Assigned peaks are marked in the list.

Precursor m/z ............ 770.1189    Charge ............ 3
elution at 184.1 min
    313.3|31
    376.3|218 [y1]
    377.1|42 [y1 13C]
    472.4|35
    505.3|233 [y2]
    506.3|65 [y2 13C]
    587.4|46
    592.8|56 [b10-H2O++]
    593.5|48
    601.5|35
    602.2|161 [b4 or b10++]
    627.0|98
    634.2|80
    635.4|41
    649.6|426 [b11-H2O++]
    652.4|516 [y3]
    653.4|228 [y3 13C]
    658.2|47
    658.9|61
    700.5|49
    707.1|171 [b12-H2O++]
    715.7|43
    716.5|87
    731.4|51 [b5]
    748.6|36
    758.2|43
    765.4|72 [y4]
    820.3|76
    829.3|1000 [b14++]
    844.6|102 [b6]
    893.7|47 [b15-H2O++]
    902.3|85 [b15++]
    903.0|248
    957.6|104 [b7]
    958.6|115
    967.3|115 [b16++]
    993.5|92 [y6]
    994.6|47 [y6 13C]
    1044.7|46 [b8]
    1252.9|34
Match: (tmt)-ITSAEILSGTIDLIFEK(tmt) (99%)
Modifications: a TMT 6/10/11-plex tag on the N-terminus and a TMT 6/10/11-plex tag on K17; Chemical formula: C100[13C]8H180N20[15N]2O32; Intensity explained: 76%; Bonds covered: 9 of 16; Protein match: Eukaryotic translation initiation factor 4G (PAPYR_1561, A0ABQ8URW8); Protein positions: 402-418; Observed mass: 2307.335 Da; Order not shown by the fragments: I1-E5, G9-I11, D12-L13

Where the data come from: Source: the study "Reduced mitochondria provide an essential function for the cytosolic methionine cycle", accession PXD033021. Origin (species): Paratrimastix pyriformis. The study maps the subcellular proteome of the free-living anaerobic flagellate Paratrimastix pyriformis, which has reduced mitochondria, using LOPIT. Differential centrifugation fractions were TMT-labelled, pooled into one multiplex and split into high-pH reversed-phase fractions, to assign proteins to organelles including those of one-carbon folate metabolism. Experimental condition: material: cells; tmt channels: differential centrifugation subcellular fractions (LOPIT). The proteins underwent trypsin digestion. Instrument: Orbitrap Fusion; fragmentation: CID. MS2 resolution: low (0.5 m/z tolerance).